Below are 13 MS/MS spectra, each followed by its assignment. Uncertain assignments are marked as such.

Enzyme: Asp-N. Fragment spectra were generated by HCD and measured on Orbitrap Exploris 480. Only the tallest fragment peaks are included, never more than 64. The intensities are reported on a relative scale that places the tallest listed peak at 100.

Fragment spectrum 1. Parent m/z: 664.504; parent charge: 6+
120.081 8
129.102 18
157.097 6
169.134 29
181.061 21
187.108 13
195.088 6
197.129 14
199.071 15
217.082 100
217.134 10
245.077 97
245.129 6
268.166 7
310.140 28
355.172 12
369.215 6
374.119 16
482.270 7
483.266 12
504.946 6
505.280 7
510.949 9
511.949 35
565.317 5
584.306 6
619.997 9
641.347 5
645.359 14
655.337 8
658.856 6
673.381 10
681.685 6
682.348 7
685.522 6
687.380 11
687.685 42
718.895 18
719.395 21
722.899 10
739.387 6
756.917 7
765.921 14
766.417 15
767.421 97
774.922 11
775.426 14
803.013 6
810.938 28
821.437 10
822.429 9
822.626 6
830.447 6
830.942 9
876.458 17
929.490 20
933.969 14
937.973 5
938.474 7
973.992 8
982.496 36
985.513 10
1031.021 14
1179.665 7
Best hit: DEEPVATSQLLKPHTTSSPPDMSPFFLRQYVKGHAA
P(correct): 90%
Formula: C178H273N47O55S
Annotated peaks:
120.081 8 imm F
129.102 18 n/a
157.097 6 n/a
169.134 29 internal PV-CO
181.061 21 n/a
187.108 13 n/a
195.088 6 internal GH
197.129 14 internal PV
199.071 15 n/a
217.082 100 a2
217.134 10 internal PF-CO
245.077 97 b2
245.129 6 internal PF
268.166 7 internal PVA
310.140 28 internal PPD
355.172 12 y4
369.215 6 internal PVAT
374.119 16 b3
482.270 7 n/a
483.266 12 y5
504.946 6 n/a
505.280 7 internal PFFL
510.949 9 n/a
511.949 35 y13+++
565.317 5 n/a
584.306 6 internal PVATSQ
619.997 9 n/a
641.347 5 n/a
645.359 14 y11++
655.337 8 y17+++
658.856 6 n/a
673.381 10 n/a
681.685 6 n/a
682.348 7 n/a
685.522 6 n/a
687.380 11 n/a
687.685 42 y18+++
718.895 18 y12++
719.395 21 y12++ 13C
722.899 10 n/a
739.387 6 n/a
756.917 7 n/a
765.921 14 n/a
766.417 15 n/a
767.421 97 y13++
774.922 11 n/a
775.426 14 n/a
803.013 6 n/a
810.938 28 y14++
821.437 10 n/a
822.429 9 n/a
822.626 6 n/a
830.447 6 n/a
830.942 9 n/a
876.458 17 y15++
929.490 20 n/a
933.969 14 y16++
937.973 5 n/a
938.474 7 n/a
973.992 8 y17-NH3++
982.496 36 y17++
985.513 10 n/a
1031.021 14 y18++
1179.665 7 n/a

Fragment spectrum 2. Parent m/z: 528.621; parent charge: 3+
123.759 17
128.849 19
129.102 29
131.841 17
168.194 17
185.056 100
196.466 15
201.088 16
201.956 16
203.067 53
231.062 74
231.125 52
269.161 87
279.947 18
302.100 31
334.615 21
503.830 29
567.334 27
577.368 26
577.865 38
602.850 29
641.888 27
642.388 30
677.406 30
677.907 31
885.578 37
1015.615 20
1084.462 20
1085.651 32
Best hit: DDAEFLNRLLKHI
P(correct): 90%
Formula: C71H114N20O21
Annotated peaks:
123.759 17 n/a
128.849 19 n/a
129.102 29 n/a
131.841 17 n/a
168.194 17 n/a
185.056 100 n/a
196.466 15 n/a
201.088 16 n/a
201.956 16 n/a
203.067 53 a2
231.062 74 b2
231.125 52 n/a
269.161 87 y2
279.947 18 n/a
302.100 31 b3
334.615 21 n/a
503.830 29 y8++
567.334 27 n/a
577.368 26 y9++
577.865 38 n/a
602.850 29 n/a
641.888 27 y10++
642.388 30 y10++ 13C
677.406 30 y11++
677.907 31 y11++ 13C
885.578 37 n/a
1015.615 20 n/a
1084.462 20 n/a
1085.651 32 n/a

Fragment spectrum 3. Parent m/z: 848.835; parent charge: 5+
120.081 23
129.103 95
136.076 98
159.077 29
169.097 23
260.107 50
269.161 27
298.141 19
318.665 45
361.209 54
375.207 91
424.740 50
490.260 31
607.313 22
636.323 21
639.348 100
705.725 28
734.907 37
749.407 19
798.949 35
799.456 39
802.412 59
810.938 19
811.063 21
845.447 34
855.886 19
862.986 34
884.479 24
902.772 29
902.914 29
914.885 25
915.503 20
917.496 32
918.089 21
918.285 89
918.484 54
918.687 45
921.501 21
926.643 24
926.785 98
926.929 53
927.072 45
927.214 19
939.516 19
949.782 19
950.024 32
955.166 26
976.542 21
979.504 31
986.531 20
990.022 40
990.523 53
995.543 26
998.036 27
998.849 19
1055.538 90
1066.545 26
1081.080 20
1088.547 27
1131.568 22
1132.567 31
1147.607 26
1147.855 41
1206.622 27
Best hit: DIRHNIVMYALNERGPVMPEDENKIVYQIYPSVSHL
P(correct): 90%
Formula: C189H295N51O56S2
Annotated peaks:
120.081 23 n/a
129.103 95 n/a
136.076 98 imm Y
159.077 29 n/a
169.097 23 n/a
260.107 50 n/a
269.161 27 y2
298.141 19 n/a
318.665 45 b5++
361.209 54 n/a
375.207 91 b6++
424.740 50 b7++
490.260 31 b8++
607.313 22 b10++
636.323 21 b5
639.348 100 y6
705.725 28 n/a
734.907 37 n/a
749.407 19 b6
798.949 35 n/a
799.456 39 n/a
802.412 59 y7
810.938 19 n/a
811.063 21 n/a
845.447 34 n/a
855.886 19 n/a
862.986 34 n/a
884.479 24 n/a
902.772 29 n/a
902.914 29 n/a
914.885 25 n/a
915.503 20 y8
917.496 32 n/a
918.089 21 n/a
918.285 89 n/a
918.484 54 n/a
918.687 45 n/a
921.501 21 n/a
926.643 24 n/a
926.785 98 n/a
926.929 53 n/a
927.072 45 n/a
927.214 19 n/a
939.516 19 n/a
949.782 19 n/a
950.024 32 n/a
955.166 26 n/a
976.542 21 n/a
979.504 31 b8
986.531 20 n/a
990.022 40 b17++
990.523 53 b17++ 13C
995.543 26 n/a
998.036 27 n/a
998.849 19 n/a
1055.538 90 b18++
1066.545 26 b27+++
1081.080 20 n/a
1088.547 27 n/a
1131.568 22 y19++
1132.567 31 n/a
1147.607 26 n/a
1147.855 41 n/a
1206.622 27 y10

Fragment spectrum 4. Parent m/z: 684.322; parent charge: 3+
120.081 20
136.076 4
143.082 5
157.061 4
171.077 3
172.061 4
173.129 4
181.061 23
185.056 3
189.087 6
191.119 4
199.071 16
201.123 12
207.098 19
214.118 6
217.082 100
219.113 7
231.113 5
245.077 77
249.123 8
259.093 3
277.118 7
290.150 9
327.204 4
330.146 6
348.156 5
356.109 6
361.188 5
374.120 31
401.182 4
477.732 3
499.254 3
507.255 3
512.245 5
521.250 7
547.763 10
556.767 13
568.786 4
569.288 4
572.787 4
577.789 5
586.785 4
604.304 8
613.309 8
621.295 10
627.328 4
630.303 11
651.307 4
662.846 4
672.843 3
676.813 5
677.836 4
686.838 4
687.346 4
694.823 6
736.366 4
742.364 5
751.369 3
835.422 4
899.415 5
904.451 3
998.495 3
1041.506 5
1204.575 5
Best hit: DEEFAAALYHFNHSLVTS
P(correct): 90%
Formula: C93H131N23O30
Annotated peaks:
120.081 20 imm F
136.076 4 imm Y
143.082 5 internal AA
157.061 4 n/a
171.077 3 n/a
172.061 4 n/a
173.129 4 internal SL-CO
181.061 23 n/a
185.056 3 n/a
189.087 6 y2-H2O
191.119 4 internal FA-CO
199.071 16 n/a
201.123 12 internal SL
207.098 19 y2
214.118 6 internal AAA
217.082 100 a2
219.113 7 internal FA
231.113 5 n/a
245.077 77 b2
249.123 8 internal EF-CO
259.093 3 internal EE
277.118 7 internal EF
290.150 9 internal FAA
327.204 4 internal AAAL
330.146 6 internal EFA-H2O
348.156 5 internal EFA
356.109 6 b3-H2O
361.188 5 internal FAAA
374.120 31 b3
401.182 4 n/a
477.732 3 n/a
499.254 3 n/a
507.255 3 n/a
512.245 5 n/a
521.250 7 n/a
547.763 10 n/a
556.767 13 n/a
568.786 4 n/a
569.288 4 n/a
572.787 4 n/a
577.789 5 n/a
586.785 4 n/a
604.304 8 n/a
613.309 8 n/a
621.295 10 n/a
627.328 4 n/a
630.303 11 n/a
651.307 4 n/a
662.846 4 n/a
672.843 3 n/a
676.813 5 n/a
677.836 4 n/a
686.838 4 n/a
687.346 4 n/a
694.823 6 n/a
736.366 4 n/a
742.364 5 n/a
751.369 3 n/a
835.422 4 n/a
899.415 5 n/a
904.451 3 y8
998.495 3 n/a
1041.506 5 y9
1204.575 5 y10

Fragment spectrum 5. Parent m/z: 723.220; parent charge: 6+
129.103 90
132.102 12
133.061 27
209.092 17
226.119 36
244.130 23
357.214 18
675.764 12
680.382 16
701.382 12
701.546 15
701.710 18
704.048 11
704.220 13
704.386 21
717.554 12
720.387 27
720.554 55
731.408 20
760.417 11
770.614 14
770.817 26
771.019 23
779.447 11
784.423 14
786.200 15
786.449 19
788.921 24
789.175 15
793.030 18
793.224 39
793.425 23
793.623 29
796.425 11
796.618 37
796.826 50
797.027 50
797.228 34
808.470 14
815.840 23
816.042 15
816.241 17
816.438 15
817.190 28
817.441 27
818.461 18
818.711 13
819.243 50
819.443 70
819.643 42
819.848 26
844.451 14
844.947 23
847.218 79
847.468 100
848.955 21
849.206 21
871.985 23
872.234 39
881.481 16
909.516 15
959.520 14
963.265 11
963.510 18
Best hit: DKIESLEKQLDDKQNLNRELRSSISKIDETTQRYKL
P(correct): 60%
Also possible: another sequence or form (40%)
Annotated peaks:
129.103 90 n/a
132.102 12 y1
133.061 27 n/a
209.092 17 n/a
226.119 36 b2-H2O
244.130 23 b2
357.214 18 b3
675.764 12 n/a
680.382 16 n/a
701.382 12 n/a
701.546 15 n/a
701.710 18 n/a
704.048 11 y35^6
704.220 13 y35^6 13C
704.386 21 y35^6 13C2
717.554 12 n/a
720.387 27 precursor-NH3^6
720.554 55 precursor-NH3^6 13C
731.408 20 n/a
760.417 11 n/a
770.614 14 n/a
770.817 26 n/a
771.019 23 n/a
779.447 11 n/a
784.423 14 n/a
786.200 15 n/a
786.449 19 n/a
788.921 24 n/a
789.175 15 n/a
793.030 18 n/a
793.224 39 n/a
793.425 23 n/a
793.623 29 n/a
796.425 11 n/a
796.618 37 n/a
796.826 50 n/a
797.027 50 n/a
797.228 34 n/a
808.470 14 y6
815.840 23 n/a
816.042 15 n/a
816.241 17 n/a
816.438 15 n/a
817.190 28 n/a
817.441 27 n/a
818.461 18 n/a
818.711 13 n/a
819.243 50 n/a
819.443 70 n/a
819.643 42 n/a
819.848 26 n/a
844.451 14 n/a
844.947 23 n/a
847.218 79 n/a
847.468 100 n/a
848.955 21 n/a
849.206 21 n/a
871.985 23 n/a
872.234 39 n/a
881.481 16 n/a
909.516 15 y7
959.520 14 n/a
963.265 11 n/a
963.510 18 n/a

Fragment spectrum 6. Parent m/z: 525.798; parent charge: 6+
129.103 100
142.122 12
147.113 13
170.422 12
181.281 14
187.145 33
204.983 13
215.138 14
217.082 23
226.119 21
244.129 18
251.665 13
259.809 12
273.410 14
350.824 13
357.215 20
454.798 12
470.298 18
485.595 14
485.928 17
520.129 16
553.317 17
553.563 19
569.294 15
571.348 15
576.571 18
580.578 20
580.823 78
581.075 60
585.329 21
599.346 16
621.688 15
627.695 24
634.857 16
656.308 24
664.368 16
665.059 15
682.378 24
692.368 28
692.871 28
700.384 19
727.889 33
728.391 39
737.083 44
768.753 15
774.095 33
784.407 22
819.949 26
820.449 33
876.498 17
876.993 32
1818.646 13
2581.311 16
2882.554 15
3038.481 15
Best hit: DKILETLQSELKLALADKDKLKTC(+57.02)TFK
P(correct): 99%
Formula: C140H241N35O44S
Annotated peaks:
129.103 100 y1-H2O
142.122 12 n/a
147.113 13 y1
170.422 12 n/a
181.281 14 n/a
187.145 33 n/a
204.983 13 n/a
215.138 14 n/a
217.082 23 n/a
226.119 21 b2-H2O
244.129 18 b2
251.665 13 n/a
259.809 12 n/a
273.410 14 n/a
350.824 13 n/a
357.215 20 b3
454.798 12 n/a
470.298 18 b4
485.595 14 y12+++
485.928 17 y12+++ 13C
520.129 16 n/a
553.317 17 n/a
553.563 19 n/a
569.294 15 n/a
571.348 15 a5
576.571 18 n/a
580.578 20 n/a
580.823 78 n/a
581.075 60 n/a
585.329 21 n/a
599.346 16 b5
621.688 15 n/a
627.695 24 n/a
634.857 16 y10++
656.308 24 y5
664.368 16 n/a
665.059 15 y17+++
682.378 24 b6-H2O
692.368 28 y11++
692.871 28 y11++ 13C
700.384 19 b6
727.889 33 y12++
728.391 39 y12++ 13C
737.083 44 y19+++
768.753 15 n/a
774.095 33 n/a
784.407 22 y6
819.949 26 y14++
820.449 33 y14++ 13C
876.498 17 y15++
876.993 32 y15++ 13C
1818.646 13 n/a
2581.311 16 n/a
2882.554 15 n/a
3038.481 15 n/a

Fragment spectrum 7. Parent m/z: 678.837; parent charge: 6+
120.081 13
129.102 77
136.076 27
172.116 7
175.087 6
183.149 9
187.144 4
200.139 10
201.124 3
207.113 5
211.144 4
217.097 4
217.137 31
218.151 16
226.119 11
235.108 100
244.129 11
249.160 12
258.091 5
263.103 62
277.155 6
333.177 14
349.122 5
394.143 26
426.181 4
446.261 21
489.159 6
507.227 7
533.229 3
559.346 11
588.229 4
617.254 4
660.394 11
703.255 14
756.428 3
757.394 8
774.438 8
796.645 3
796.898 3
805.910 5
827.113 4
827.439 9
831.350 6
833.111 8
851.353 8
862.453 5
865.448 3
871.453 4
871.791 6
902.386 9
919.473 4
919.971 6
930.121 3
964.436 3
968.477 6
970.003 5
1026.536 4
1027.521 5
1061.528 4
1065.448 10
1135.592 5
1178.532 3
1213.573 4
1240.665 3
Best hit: DFMLYAKPC(+57.02)C(+57.02)AVDPIENEEDRKKAVSNINTLLDKA
P(correct): 90%
Formula: C175H283N47O58S3
Annotated peaks:
120.081 13 imm F
129.102 77 n/a
136.076 27 imm Y
172.116 7 n/a
175.087 6 n/a
183.149 9 internal PI-CO
187.144 4 n/a
200.139 10 y2-H2O
201.124 3 y2-NH3
207.113 5 n/a
211.144 4 internal PI
217.097 4 n/a
217.137 31 n/a
218.151 16 y2
226.119 11 n/a
235.108 100 a2
244.129 11 internal DK
249.160 12 internal LY-CO
258.091 5 internal PC(+57.02)
263.103 62 b2
277.155 6 internal LY
333.177 14 y3
349.122 5 n/a
394.143 26 b3
426.181 4 n/a
446.261 21 y4
489.159 6 internal PC(+57.02)C(+57.02)A
507.227 7 b4
533.229 3 n/a
559.346 11 y5
588.229 4 internal PC(+57.02)C(+57.02)AV
617.254 4 n/a
660.394 11 y6
703.255 14 internal PC(+57.02)C(+57.02)AVD
756.428 3 y7-H2O
757.394 8 n/a
774.438 8 y7
796.645 3 n/a
796.898 3 n/a
805.910 5 n/a
827.113 4 n/a
827.439 9 n/a
831.350 6 n/a
833.111 8 y22+++
851.353 8 n/a
862.453 5 n/a
865.448 3 n/a
871.453 4 y23+++
871.791 6 y23+++ 13C
902.386 9 n/a
919.473 4 n/a
919.971 6 n/a
930.121 3 n/a
964.436 3 n/a
968.477 6 n/a
970.003 5 n/a
1026.536 4 n/a
1027.521 5 n/a
1061.528 4 n/a
1065.448 10 n/a
1135.592 5 y20-NH3++
1178.532 3 n/a
1213.573 4 n/a
1240.665 3 y22-NH3++

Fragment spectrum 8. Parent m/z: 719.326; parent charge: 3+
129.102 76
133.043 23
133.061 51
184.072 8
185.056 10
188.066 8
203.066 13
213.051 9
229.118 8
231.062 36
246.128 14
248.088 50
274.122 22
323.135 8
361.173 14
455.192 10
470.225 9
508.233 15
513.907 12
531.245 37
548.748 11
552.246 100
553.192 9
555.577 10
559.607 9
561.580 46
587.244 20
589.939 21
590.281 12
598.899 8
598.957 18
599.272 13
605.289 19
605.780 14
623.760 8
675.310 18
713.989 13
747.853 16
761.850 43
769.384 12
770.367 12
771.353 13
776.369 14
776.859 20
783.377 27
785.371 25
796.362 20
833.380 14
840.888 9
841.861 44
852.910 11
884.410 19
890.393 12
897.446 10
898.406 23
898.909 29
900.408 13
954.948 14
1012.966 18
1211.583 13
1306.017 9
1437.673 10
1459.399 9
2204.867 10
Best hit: DDKNNPESVTREHC(+57.02)LIDN
P(correct): 90%
Formula: C86H138N28O35S
Annotated peaks:
129.102 76 n/a
133.043 23 imm C(cam)
133.061 51 y1
184.072 8 n/a
185.056 10 n/a
188.066 8 n/a
203.066 13 a2
213.051 9 b2-H2O
229.118 8 n/a
231.062 36 b2
246.128 14 n/a
248.088 50 y2
274.122 22 n/a
323.135 8 n/a
361.173 14 y3
455.192 10 b4-H2O
470.225 9 n/a
508.233 15 n/a
513.907 12 n/a
531.245 37 n/a
548.748 11 n/a
552.246 100 n/a
553.192 9 n/a
555.577 10 n/a
559.607 9 n/a
561.580 46 n/a
587.244 20 b5
589.939 21 n/a
590.281 12 n/a
598.899 8 n/a
598.957 18 n/a
599.272 13 n/a
605.289 19 n/a
605.780 14 n/a
623.760 8 n/a
675.310 18 n/a
713.989 13 n/a
747.853 16 n/a
761.850 43 b13++
769.384 12 n/a
770.367 12 n/a
771.353 13 y6
776.369 14 y13-H2O++
776.859 20 y13-NH3++
783.377 27 n/a
785.371 25 y13++
796.362 20 n/a
833.380 14 y14-H2O++
840.888 9 n/a
841.861 44 b14++
852.910 11 n/a
884.410 19 n/a
890.393 12 n/a
897.446 10 n/a
898.406 23 b15++
898.909 29 b15++ 13C
900.408 13 n/a
954.948 14 b16++
1012.966 18 n/a
1211.583 13 n/a
1306.017 9 n/a
1437.673 10 n/a
1459.399 9 n/a
2204.867 10 n/a

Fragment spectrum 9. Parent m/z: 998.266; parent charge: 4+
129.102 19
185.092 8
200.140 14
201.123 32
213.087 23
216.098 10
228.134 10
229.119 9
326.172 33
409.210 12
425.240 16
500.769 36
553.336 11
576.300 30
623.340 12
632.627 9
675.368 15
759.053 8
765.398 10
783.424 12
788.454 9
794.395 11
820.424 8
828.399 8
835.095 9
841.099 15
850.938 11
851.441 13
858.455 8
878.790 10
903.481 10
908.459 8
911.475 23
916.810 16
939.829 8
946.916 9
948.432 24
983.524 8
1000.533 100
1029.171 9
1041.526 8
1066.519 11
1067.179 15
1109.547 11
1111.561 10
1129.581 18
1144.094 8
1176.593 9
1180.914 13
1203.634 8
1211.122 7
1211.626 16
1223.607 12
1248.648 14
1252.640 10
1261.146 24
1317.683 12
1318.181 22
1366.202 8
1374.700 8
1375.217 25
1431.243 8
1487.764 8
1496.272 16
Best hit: DLPLTTPKQKDDFMNAIKSFETLNIEPDIVKTEQA
P(correct): 90%
Formula: C177H285N43O59S
Annotated peaks:
129.102 19 n/a
185.092 8 internal PD-CO
200.140 14 internal LN-CO
201.123 32 a2
213.087 23 internal PD
216.098 10 n/a
228.134 10 internal LN
229.119 9 b2
326.172 33 b3
409.210 12 n/a
425.240 16 b8-NH3++
500.769 36 y9++
553.336 11 internal PDIVK
576.300 30 y5
623.340 12 b6-H2O
632.627 9 n/a
675.368 15 y6
759.053 8 n/a
765.398 10 n/a
783.424 12 n/a
788.454 9 y7
794.395 11 n/a
820.424 8 n/a
828.399 8 n/a
835.095 9 n/a
841.099 15 b22+++
850.938 11 n/a
851.441 13 n/a
858.455 8 n/a
878.790 10 b23+++
903.481 10 y8
908.459 8 b16++
911.475 23 n/a
916.810 16 b24+++
939.829 8 n/a
946.916 9 n/a
948.432 24 n/a
983.524 8 n/a
1000.533 100 y9
1029.171 9 n/a
1041.526 8 n/a
1066.519 11 n/a
1067.179 15 n/a
1109.547 11 n/a
1111.561 10 y10-H2O
1129.581 18 y10
1144.094 8 n/a
1176.593 9 n/a
1180.914 13 n/a
1203.634 8 n/a
1211.122 7 n/a
1211.626 16 n/a
1223.607 12 n/a
1248.648 14 n/a
1252.640 10 n/a
1261.146 24 b22++
1317.683 12 b23++
1318.181 22 b23++ 13C
1366.202 8 b24-NH3++
1374.700 8 b24++
1375.217 25 n/a
1431.243 8 b25++
1487.764 8 n/a
1496.272 16 n/a

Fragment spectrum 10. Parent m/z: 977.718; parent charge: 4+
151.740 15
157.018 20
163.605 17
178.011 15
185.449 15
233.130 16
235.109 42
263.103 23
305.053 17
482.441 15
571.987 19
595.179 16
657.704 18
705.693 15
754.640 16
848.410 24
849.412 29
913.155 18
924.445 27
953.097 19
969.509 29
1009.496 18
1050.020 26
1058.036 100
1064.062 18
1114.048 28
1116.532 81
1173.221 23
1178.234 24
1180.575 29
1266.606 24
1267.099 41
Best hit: DFLQGRMPGNPYSSNEPGIGPLMRDIKNKIC(+57.02)QDC(+57.02)
P(correct): 60%
Also possible: another sequence or form (40%)
Annotated peaks:
151.740 15 n/a
157.018 20 n/a
163.605 17 n/a
178.011 15 n/a
185.449 15 n/a
233.130 16 n/a
235.109 42 a2
263.103 23 b2
305.053 17 n/a
482.441 15 n/a
571.987 19 n/a
595.179 16 n/a
657.704 18 n/a
705.693 15 y18+++
754.640 16 n/a
848.410 24 b7
849.412 29 n/a
913.155 18 n/a
924.445 27 y15++
953.097 19 n/a
969.509 29 n/a
1009.496 18 y17++
1050.020 26 n/a
1058.036 100 y18++
1064.062 18 n/a
1114.048 28 y19-NH3++
1116.532 81 b10
1173.221 23 n/a
1178.234 24 y31+++
1180.575 29 n/a
1266.606 24 y22++
1267.099 41 y22++ 13C

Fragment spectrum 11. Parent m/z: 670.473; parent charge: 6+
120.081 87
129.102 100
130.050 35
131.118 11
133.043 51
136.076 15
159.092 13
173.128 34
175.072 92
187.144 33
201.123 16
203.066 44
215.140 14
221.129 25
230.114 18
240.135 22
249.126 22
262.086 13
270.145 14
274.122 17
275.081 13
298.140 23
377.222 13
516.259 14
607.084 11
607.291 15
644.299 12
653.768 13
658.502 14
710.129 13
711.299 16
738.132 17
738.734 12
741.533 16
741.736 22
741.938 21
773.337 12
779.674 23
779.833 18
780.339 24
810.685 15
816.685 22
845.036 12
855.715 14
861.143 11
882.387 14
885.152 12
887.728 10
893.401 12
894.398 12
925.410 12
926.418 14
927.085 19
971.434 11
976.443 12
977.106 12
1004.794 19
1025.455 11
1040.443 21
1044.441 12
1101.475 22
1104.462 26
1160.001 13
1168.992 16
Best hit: DSLC(+57.02)NKLC(+57.02)TFTITQKEFMNQHWYHC(+57.02)HTC(+57.02)KMV
P(correct): 90%
Formula: C173H261N49O50S6
Annotated peaks:
120.081 87 imm F
129.102 100 n/a
130.050 35 n/a
131.118 11 n/a
133.043 51 imm C(cam)
136.076 15 imm Y
159.092 13 imm W
173.128 34 n/a
175.072 92 a2
187.144 33 n/a
201.123 16 n/a
203.066 44 b2
215.140 14 n/a
221.129 25 n/a
230.114 18 n/a
240.135 22 n/a
249.126 22 y2
262.086 13 n/a
270.145 14 n/a
274.122 17 n/a
275.081 13 n/a
298.140 23 b3-H2O
377.222 13 y3
516.259 14 internal LC(+57.02)NK
607.084 11 n/a
607.291 15 n/a
644.299 12 n/a
653.768 13 n/a
658.502 14 n/a
710.129 13 n/a
711.299 16 y10++
738.132 17 n/a
738.734 12 n/a
741.533 16 n/a
741.736 22 n/a
741.938 21 n/a
773.337 12 n/a
779.674 23 n/a
779.833 18 y11++
780.339 24 y11++ 13C
810.685 15 n/a
816.685 22 n/a
845.036 12 n/a
855.715 14 y19+++
861.143 11 n/a
882.387 14 n/a
885.152 12 n/a
887.728 10 n/a
893.401 12 y20+++
894.398 12 n/a
925.410 12 n/a
926.418 14 n/a
927.085 19 y21+++
971.434 11 n/a
976.443 12 n/a
977.106 12 n/a
1004.794 19 n/a
1025.455 11 n/a
1040.443 21 n/a
1044.441 12 n/a
1101.475 22 n/a
1104.462 26 y16++
1160.001 13 y17-NH3++
1168.992 16 n/a

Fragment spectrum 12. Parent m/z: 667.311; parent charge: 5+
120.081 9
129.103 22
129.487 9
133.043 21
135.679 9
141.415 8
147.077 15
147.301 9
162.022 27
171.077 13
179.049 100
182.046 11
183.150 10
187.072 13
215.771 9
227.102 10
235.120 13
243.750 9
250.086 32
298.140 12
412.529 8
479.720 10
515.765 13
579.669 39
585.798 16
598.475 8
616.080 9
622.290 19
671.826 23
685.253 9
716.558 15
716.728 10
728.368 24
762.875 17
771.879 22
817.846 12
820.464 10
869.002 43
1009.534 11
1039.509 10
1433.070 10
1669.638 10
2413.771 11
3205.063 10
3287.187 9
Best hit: DAVPHPRFYC(+57.02)VLSPEASEDDLNRLDSVAC(+57.02)
P(correct): 90%
Formula: C142H218N40O49S2
Annotated peaks:
120.081 9 imm F
129.103 22 n/a
129.487 9 n/a
133.043 21 imm C(cam)
135.679 9 n/a
141.415 8 n/a
147.077 15 n/a
147.301 9 n/a
162.022 27 n/a
171.077 13 n/a
179.049 100 y1
182.046 11 n/a
183.150 10 n/a
187.072 13 b2
215.771 9 n/a
227.102 10 n/a
235.120 13 n/a
243.750 9 n/a
250.086 32 y2
298.140 12 internal PEA
412.529 8 n/a
479.720 10 n/a
515.765 13 n/a
579.669 39 n/a
585.798 16 n/a
598.475 8 n/a
616.080 9 n/a
622.290 19 b10++
671.826 23 b11++
685.253 9 n/a
716.558 15 n/a
716.728 10 n/a
728.368 24 b12++
762.875 17 b13-H2O++
771.879 22 b13++
817.846 12 n/a
820.464 10 n/a
869.002 43 n/a
1009.534 11 n/a
1039.509 10 n/a
1433.070 10 n/a
1669.638 10 n/a
2413.771 11 n/a
3205.063 10 n/a
3287.187 9 n/a

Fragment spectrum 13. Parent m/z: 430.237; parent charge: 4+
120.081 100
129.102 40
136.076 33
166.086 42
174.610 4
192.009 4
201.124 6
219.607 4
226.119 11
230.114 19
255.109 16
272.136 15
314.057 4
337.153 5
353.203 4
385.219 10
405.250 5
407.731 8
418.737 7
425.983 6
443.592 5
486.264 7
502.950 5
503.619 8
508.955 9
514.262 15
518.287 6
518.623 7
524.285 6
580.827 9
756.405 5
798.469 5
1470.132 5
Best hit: DRIENKYKLKYTF
P(correct): 99%
Formula: C80H124N20O22
Annotated peaks:
120.081 100 imm F
129.102 40 n/a
136.076 33 imm Y
166.086 42 y1
174.610 4 n/a
192.009 4 n/a
201.124 6 n/a
219.607 4 n/a
226.119 11 n/a
230.114 19 n/a
255.109 16 b2-NH3
272.136 15 b2
314.057 4 n/a
337.153 5 n/a
353.203 4 n/a
385.219 10 b3
405.250 5 internal YKL
407.731 8 n/a
418.737 7 n/a
425.983 6 precursor-NH3++++
443.592 5 n/a
486.264 7 n/a
502.950 5 n/a
503.619 8 n/a
508.955 9 n/a
514.262 15 b4
518.287 6 b12+++
518.623 7 b12+++ 13C
524.285 6 b8++
580.827 9 b9++
756.405 5 b6
798.469 5 n/a
1470.132 5 n/a